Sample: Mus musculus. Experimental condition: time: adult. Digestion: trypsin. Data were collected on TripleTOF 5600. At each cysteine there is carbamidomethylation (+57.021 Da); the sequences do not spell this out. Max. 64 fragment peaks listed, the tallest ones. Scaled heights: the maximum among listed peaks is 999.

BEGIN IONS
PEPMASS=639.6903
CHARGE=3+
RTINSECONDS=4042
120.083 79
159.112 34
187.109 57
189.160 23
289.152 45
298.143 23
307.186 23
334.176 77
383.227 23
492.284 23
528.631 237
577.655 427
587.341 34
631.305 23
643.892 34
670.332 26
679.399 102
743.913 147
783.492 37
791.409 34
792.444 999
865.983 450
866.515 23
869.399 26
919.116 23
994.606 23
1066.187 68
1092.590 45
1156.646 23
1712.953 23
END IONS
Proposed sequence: SVFPEAIIIRPSDIFGR (almost certain, 99%)
Molecular formula: C89H141N23O24
Theoretical neutral mass: 1916.0520 Da
Precursor error: -1.5 ppm
Share of listed intensity explained: 87%
Bond coverage: 8 of 16
Precursor neutral mass: 1916.049 Da
Explained peaks: 120.08 is imm(F), 159.11 is a2, 187.11 is b2, 334.18 is b3, 492.28 is y4, 528.63 is y14^3, 577.66 is y15^3, 587.34 is y10^2, 631.31 is b6, 643.89 is y11^2, 679.40 is y12^2, 743.91 is y13^2, 791.41 is y7, 792.44 is y14^2, 865.98 is y15^2, 1156.65 is y10-17, 1712.95 is y15-18